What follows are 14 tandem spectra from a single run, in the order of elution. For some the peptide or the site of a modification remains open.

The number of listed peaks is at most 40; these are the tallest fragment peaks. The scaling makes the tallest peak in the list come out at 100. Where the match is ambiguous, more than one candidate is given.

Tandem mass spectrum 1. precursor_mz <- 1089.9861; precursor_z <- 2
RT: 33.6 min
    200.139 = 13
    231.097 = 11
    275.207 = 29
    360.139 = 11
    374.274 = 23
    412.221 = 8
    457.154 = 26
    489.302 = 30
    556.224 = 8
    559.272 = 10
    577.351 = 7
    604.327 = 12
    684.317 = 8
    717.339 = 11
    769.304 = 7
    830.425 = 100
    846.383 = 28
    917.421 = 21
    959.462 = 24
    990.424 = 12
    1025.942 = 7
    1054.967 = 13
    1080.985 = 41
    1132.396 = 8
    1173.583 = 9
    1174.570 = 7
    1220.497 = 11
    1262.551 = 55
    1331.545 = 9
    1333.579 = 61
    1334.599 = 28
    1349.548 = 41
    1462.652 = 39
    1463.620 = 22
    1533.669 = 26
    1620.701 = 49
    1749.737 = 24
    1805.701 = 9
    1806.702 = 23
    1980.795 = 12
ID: AKTEESAEAC(cam)E(me)EPEDDVKK [0.90]
Molecular formula: C88H143N23O39S
Error: -2.6 ppm
Protein's organism: Mus musculus
Fragment matches: 200.139 b2; 231.097 internal TE; 275.207 y2; 360.139 internal TEE; 374.274 y3; 412.221 b4-18; 457.154 internal PEDD; 489.302 y4; 556.224 internal PEDDV; 559.272 b5; 604.327 y5; 684.317 internal PEDDVK; 717.339 b7; 830.425 y7; 846.383 b8; 917.421 b9; 959.462 y8; 990.424 y17(2+); 1080.985 p-18(2+); 1220.497 b11; 1262.551 y10; 1331.545 b12-18; 1333.579 y11; 1349.548 b12; 1462.652 y12; 1533.669 y13; 1620.701 y14; 1749.737 y15; 1805.701 b16

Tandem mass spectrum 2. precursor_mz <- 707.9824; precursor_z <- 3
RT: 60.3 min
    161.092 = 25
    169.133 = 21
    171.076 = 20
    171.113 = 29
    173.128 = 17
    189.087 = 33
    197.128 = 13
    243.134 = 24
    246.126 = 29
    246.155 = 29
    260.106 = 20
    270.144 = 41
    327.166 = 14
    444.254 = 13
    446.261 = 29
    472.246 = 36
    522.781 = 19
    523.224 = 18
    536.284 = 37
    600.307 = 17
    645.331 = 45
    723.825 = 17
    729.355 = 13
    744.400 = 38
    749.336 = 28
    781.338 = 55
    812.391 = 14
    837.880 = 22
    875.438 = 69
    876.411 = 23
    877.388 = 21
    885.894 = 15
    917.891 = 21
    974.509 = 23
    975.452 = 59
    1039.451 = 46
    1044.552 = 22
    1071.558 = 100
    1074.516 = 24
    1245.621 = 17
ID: STVC(cam)IN(deam)GNHVYM(ox)EQPEAR [0.98]
Molecular formula: C87H136N26O32S2
Error: -0.1 ppm
Protein's organism: Mus musculus
Fragment matches: 161.092 a2; 171.076 b2-18; 189.087 b2; 246.155 y2; 270.144 b3-18; 472.246 y4; 600.307 y5; 723.825 y12(2+); 729.355 y6; 749.336 y13-64(2+); 781.338 y13(2+); 812.391 y7-64; 837.880 y14(2+); 885.894 y15-64(2+); 917.891 y15(2+); 975.452 y8-64; 1039.451 y8; 1074.516 y9-64

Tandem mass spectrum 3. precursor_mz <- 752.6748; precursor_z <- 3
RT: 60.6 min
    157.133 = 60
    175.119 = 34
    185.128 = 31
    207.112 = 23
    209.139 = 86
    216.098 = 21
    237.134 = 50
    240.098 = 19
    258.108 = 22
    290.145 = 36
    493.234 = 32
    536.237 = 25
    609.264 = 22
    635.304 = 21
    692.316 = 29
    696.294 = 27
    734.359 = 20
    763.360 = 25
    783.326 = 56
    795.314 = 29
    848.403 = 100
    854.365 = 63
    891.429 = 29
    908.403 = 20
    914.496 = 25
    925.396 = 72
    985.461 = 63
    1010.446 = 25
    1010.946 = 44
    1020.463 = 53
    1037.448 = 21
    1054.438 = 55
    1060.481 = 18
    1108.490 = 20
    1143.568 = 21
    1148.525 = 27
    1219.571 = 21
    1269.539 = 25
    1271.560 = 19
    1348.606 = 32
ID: HVDQEDAIEAYHGVC(pam)QTNR [0.70]; or another sequence or form [0.30]
Fragment matches: 157.133 internal AI-28; 175.119 y1; 185.128 internal AI; 209.139 a2; 216.098 internal TN; 237.134 b2; 240.098 internal QE-18; 258.108 internal QE; 493.234 y8(2+); 609.264 b5; 692.316 y5; 696.294 b12-17(2+); 848.403 y7; 908.403 b8; 925.396 b16-17(2+); 985.461 y8; 1010.446 y17(2+); 1010.946 y17(2+) M+1; 1037.448 b9; 1108.490 b10; 1148.525 y9; 1219.571 y10; 1271.560 b11; 1348.606 y11

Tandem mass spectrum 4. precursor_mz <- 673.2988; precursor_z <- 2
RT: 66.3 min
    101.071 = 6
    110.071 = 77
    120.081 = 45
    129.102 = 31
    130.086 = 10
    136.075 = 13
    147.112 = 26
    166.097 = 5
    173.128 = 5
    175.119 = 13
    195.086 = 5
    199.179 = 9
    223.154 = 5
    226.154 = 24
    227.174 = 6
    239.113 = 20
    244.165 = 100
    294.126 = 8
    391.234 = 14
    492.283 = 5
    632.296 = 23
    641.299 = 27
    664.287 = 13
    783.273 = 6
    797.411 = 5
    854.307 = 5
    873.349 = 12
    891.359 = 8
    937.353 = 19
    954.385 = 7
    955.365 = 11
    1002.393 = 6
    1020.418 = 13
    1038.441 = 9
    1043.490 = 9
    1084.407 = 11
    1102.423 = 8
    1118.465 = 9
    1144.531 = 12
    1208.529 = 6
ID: HTM(diox)M(ox)FSATFPK [0.90]
Molecular formula: C59H88N14O18S2
Error: -0.9 ppm
Fragment matches: 110.071 immonium H; 120.081 immonium F; 129.102 y1-18; 130.086 y1-17; 147.112 y1; 226.154 y2-18; 239.113 b2; 244.165 y2; 391.234 y3; 492.283 y4; 641.299 p-64(2+); 664.287 p-18(2+); 783.273 b6; 797.411 y7; 854.307 b7; 891.359 b8-64; 937.353 b8-18; 955.365 b8; 1043.490 y9-64; 1084.407 b9-18; 1102.423 b9; 1144.531 y10-64; 1208.529 y10

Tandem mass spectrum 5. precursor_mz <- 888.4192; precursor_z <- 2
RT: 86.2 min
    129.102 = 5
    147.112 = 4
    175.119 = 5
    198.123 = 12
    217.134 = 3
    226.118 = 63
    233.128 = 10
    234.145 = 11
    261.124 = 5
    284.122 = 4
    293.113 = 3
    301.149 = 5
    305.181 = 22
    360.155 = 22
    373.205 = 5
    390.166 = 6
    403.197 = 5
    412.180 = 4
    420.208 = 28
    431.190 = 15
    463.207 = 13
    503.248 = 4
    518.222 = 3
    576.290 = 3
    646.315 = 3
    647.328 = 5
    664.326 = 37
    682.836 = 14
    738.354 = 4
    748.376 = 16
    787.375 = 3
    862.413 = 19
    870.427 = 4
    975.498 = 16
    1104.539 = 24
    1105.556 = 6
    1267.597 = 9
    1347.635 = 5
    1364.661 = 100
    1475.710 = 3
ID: DAPQPYELNTAINC(pam)R [0.75]; or another sequence or form [0.25]
Fragment matches: 175.119 y1; 198.123 internal PQ-28; 226.118 internal PQ; 233.128 internal PY-28; 261.124 internal PY; 284.122 b3; 293.113 internal YE; 390.166 internal PYE; 412.180 b4; 463.207 y3; 503.248 internal PYEL; 518.222 internal QPYE; 576.290 y4; 647.328 y5; 682.836 y11(2+); 738.354 y12-17(2+); 748.376 y6; 862.413 y7; 975.498 y8; 1104.539 y9; 1267.597 y10; 1347.635 y11-17; 1364.661 y11; 1475.710 y12-17

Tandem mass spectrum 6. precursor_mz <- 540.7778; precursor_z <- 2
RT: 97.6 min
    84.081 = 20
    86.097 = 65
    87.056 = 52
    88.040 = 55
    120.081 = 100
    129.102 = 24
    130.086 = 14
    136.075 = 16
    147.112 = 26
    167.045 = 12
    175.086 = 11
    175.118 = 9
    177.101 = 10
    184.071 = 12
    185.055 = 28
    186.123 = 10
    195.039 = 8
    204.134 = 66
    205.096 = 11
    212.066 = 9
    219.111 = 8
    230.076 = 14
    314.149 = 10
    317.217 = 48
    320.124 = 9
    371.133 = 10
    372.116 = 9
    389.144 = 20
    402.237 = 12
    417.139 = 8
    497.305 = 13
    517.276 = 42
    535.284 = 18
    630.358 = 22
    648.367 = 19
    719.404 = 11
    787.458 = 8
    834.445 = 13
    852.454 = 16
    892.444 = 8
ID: NNGFIW(diox)IGK [0.90]
Molecular formula: C50H73N13O14
Error: +1.0 ppm
Protein's organism: Mus musculus
Fragment matches: 84.081 immonium K-17; 86.097 immonium L/I; 87.056 a1; 120.081 immonium F; 129.102 y1-18; 130.086 y1-17; 147.112 y1; 177.101 internal GF-28; 186.123 y2-18; 204.134 y2; 205.096 internal GF; 212.066 b2-17; 317.217 y3; 517.276 y4-18; 535.284 y4; 648.367 y5; 852.454 y7

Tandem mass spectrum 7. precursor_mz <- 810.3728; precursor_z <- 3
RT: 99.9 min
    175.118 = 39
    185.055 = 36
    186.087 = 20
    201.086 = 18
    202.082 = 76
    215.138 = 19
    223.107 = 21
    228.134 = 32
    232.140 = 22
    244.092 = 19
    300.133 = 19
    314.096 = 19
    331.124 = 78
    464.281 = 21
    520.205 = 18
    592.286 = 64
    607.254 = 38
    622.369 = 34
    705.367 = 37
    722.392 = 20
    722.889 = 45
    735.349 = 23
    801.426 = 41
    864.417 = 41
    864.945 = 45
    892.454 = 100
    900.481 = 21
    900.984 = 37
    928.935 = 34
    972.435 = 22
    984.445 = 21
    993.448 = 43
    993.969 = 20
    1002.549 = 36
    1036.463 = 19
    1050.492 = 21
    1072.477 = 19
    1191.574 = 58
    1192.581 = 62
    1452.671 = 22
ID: SNELEEFKAEC(cam)E(me)TLKDDTEK [0.20]; or SNELEEFKAE(me)C(cam)ETLKDDTEK [0.15]; or another sequence or form [0.65]
The peaks do not settle the modification site.
Fragment matches, taking the likeliest candidate: 185.055 b2-17; 202.082 b2; 314.096 b3-17; 331.124 b3; 607.254 y5; 735.349 y6; 864.417 y14(2+); 928.935 y15(2+); 984.445 y16-18(2+); 993.448 y16(2+); 1452.671 y12

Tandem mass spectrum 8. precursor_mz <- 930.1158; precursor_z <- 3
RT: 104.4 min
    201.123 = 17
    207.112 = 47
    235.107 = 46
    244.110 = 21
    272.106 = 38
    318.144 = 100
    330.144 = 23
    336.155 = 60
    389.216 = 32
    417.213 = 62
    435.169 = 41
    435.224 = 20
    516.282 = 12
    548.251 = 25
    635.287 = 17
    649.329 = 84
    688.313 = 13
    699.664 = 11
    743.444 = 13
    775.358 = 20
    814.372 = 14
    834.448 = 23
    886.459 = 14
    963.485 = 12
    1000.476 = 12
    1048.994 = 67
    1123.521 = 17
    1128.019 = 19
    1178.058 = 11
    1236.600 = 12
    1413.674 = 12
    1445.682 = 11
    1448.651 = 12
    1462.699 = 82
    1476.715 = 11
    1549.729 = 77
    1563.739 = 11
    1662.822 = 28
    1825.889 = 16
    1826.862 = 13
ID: AYTVVGTPC(pam)YISPELC(cam)EGKPYNQK [0.90]
Molecular formula: C124H190N30O39S2
Error: +0.3 ppm
Protein's organism: Mus musculus
Fragment matches: 201.123 internal TV; 207.112 a2; 235.107 b2; 244.110 internal PC(pam)-28; 272.106 internal PC(pam); 318.144 b3-18; 336.155 b3; 389.216 y3; 417.213 b4-18; 435.169 internal PC(pam)Y; 435.224 b4; 516.282 b5-18; 548.251 internal PC(pam)YI; 635.287 internal PC(pam)YIS; 649.329 y5; 775.358 y13(2+); 834.448 y7; 963.485 y8; 1000.476 y16(2+); 1048.994 y17(2+); 1123.521 y9; 1128.019 y19(2+); 1236.600 y10; 1445.682 y12-17; 1462.699 y12; 1549.729 y13; 1662.822 y14; 1825.889 y15

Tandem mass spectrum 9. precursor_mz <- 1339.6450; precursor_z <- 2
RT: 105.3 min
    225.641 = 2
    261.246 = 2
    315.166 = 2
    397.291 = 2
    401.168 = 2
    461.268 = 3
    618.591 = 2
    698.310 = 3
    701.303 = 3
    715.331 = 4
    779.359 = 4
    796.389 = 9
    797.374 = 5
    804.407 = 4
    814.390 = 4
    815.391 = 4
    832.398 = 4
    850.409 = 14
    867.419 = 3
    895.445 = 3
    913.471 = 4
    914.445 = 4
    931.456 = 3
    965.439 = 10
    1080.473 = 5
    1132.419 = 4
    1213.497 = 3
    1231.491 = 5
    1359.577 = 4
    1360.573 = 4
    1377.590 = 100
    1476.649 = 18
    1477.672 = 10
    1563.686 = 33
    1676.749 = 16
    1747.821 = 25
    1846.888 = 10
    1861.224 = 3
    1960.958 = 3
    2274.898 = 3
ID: VSTTENSLVALSVPAEDDTC(pam)NSQVK [0.40]; or another sequence or form [0.60]
Fragment matches: 315.166 internal NSL; 461.268 y4; 701.303 b7-18; 804.407 a8; 814.390 b8-18; 815.391 b8-17; 832.398 b8; 850.409 y7; 913.471 b9-18; 914.445 b9-17; 931.456 b9; 965.439 y8; 1080.473 y9; 1359.577 y12-18; 1360.573 y12-17; 1377.590 y12; 1476.649 y13; 1563.686 y14; 1676.749 y15; 1747.821 y16; 1846.888 y17

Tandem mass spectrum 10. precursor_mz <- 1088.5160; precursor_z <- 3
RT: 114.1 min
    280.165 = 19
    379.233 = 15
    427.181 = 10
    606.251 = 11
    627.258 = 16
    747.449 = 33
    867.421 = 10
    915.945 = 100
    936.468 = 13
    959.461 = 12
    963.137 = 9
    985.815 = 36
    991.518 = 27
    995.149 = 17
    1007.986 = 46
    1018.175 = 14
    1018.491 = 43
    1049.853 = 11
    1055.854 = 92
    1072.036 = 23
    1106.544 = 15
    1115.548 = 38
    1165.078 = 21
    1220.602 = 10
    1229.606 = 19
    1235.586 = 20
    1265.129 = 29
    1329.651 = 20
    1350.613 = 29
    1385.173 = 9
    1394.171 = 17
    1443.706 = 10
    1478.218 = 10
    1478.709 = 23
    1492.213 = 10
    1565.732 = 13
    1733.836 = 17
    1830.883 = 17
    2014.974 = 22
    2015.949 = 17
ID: LPS(ph)VEEAEVSKPSPPASKDEDEDFQAILR [0.98]
Molecular formula: C138H220N35O54P
Error: -0.6 ppm
Protein's organism: Mus musculus
Fragment matches: 280.165 b3-98; 379.233 b4-98; 606.251 b5; 747.449 y6; 867.421 y15(2+); 915.945 y16(2+); 936.468 b9-98; 959.461 y17(2+); 991.518 y8; 1007.986 y18(2+); 1055.854 p-98(3+); 1072.036 y19(2+); 1106.544 y9; 1115.548 y20(2+); 1165.078 y21(2+); 1220.602 y22-18(2+); 1229.606 y22(2+); 1235.586 y10; 1265.129 y23(2+); 1329.651 y24(2+); 1350.613 y11; 1385.173 y25-18(2+); 1394.171 y25(2+); 1443.706 y26(2+); 1478.218 y27-98(2+); 1478.709 y12; 1565.732 y13; 1733.836 y15; 1830.883 y16; 2014.974 y18

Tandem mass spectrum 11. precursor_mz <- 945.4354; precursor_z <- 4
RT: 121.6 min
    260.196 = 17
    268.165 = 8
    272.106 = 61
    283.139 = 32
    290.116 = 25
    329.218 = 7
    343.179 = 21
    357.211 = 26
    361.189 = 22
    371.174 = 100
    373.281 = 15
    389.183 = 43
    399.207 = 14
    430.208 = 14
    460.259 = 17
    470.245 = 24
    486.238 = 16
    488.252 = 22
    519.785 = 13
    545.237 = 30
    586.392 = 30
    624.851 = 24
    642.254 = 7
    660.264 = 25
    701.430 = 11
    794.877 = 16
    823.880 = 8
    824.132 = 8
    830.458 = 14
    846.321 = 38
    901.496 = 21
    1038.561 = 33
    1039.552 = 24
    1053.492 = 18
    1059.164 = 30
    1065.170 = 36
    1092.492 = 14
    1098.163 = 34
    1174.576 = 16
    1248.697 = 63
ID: MASVVPGQFDDADSS(ph)DSENKELQPIHAEDGGVLLK [0.30]; or MASVVPGQFDDADSSDS(ph)ENKELQPIHAEDGGVLLK [0.25]; or MASVVPGQFDDADS(ph)SDSENKELQPIHAEDGGVLLK [0.25]; or another sequence or form [0.20]
The peaks do not settle the modification site.
Protein's organism: Mus musculus
Fragment matches, taking the likeliest candidate: 260.196 y2; 272.106 b3-18; 283.139 internal PGQ; 290.116 b3; 357.211 internal ASVV; 361.189 a4; 371.174 b4-18; 373.281 y3; 389.183 b4; 430.208 internal PGQF; 460.259 a5; 470.245 b5-18; 488.252 b5; 519.785 y10(2+); 545.237 internal PGQFD; 586.392 y6; 624.851 y12(2+); 660.264 internal PGQFDD; 701.430 y7; 830.458 y8; 901.496 y9; 1038.561 y10; 1174.576 y22-98(2+); 1248.697 y12

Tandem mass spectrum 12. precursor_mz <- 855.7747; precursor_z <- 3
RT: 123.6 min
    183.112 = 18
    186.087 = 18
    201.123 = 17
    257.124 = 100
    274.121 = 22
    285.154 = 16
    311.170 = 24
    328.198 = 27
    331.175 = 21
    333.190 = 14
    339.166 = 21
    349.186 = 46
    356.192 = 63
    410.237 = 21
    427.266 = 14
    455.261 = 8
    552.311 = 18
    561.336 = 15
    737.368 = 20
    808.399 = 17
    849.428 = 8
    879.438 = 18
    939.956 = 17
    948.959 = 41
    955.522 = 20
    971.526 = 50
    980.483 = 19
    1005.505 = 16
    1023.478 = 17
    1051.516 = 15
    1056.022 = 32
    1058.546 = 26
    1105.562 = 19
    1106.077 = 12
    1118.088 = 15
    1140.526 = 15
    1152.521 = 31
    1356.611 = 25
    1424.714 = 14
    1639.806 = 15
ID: AGQVVTIWASGAGATHSPPTDLVW(ox)K [0.40]; or another sequence or form [0.60]
Fragment matches: 183.112 internal VT-18; 186.087 internal GQ; 201.123 internal VT; 257.124 b3; 285.154 internal GQV; 328.198 a4; 331.175 y2-18; 339.166 b4-17; 349.186 y2; 356.192 b4; 427.266 a5; 455.261 b5; 561.336 y4; 939.956 y18-18(2+); 948.959 y18(2+); 971.526 y8; 1005.505 y19(2+); 1056.022 y20(2+); 1058.546 y9; 1105.562 y21(2+); 1424.714 y13; 1639.806 y16

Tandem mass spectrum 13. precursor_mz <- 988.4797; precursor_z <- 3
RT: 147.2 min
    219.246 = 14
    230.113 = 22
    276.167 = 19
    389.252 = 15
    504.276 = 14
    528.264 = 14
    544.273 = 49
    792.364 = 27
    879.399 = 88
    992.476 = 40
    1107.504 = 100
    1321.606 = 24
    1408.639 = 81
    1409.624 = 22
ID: TQSNLPTSLEGLSNLSDVDLSC(pam)NDLTR [0.40]; or another sequence or form [0.60]
Fragment matches: 230.113 b2; 276.167 y2; 389.252 y3; 504.276 y4; 528.264 internal PTSLE; 544.273 b5; 792.364 y6; 879.399 y7; 992.476 y8; 1107.504 y9; 1321.606 y11; 1408.639 y12

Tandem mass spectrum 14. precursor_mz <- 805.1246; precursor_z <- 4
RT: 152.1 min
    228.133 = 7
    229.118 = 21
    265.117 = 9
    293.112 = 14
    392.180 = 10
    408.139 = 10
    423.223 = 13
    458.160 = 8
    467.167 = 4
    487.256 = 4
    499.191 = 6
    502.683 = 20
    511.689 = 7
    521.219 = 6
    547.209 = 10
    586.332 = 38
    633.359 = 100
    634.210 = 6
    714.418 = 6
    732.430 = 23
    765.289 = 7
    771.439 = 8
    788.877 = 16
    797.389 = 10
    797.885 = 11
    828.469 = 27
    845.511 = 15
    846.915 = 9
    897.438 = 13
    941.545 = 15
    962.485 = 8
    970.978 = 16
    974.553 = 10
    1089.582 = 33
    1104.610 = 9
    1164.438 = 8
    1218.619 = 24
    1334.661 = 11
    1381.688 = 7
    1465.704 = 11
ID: EC(cam)SQD(me)ESTAAAIFTVQMDDYLGGKPVQSR [0.45]; or E(me)C(cam)SQDESTAAAIFTVQMDDYLGGKPVQSR [0.40]; or another sequence or form [0.15]
The peaks do not settle the modification site.
Protein's organism: Mus musculus
Fragment matches, taking the likeliest candidate: 228.133 internal LGG; 392.180 internal DYL; 586.332 y5; 634.210 b5; 714.418 y6; 771.439 y7; 788.877 y14-17(2+); 797.389 y14(2+); 797.885 y14(2+) M+1; 828.469 y8; 846.915 y15(2+); 897.438 y16(2+); 941.545 y9; 970.978 y17(2+); 1104.610 y10; 1164.438 b11; 1334.661 y12; 1465.704 y13

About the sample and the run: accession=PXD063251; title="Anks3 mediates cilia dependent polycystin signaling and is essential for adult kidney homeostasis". The biological material was derived from Mus musculus. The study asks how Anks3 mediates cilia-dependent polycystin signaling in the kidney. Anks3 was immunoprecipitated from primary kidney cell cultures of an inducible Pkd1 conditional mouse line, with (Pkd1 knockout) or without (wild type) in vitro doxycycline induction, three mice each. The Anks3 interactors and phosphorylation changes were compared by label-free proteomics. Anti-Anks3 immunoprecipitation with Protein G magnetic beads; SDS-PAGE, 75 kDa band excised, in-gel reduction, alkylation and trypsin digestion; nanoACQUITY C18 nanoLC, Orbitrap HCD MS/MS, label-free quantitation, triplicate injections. Sample details: strain: Pkd1 flox/flox; Pax8rtTA; TetOCre; material: primary kidney cell culture; extract: anti-Anks3 immunoprecipitate, 75 kDa gel band. The proteins had been digested by trypsin. Note that the instrument was Q Exactive Plus.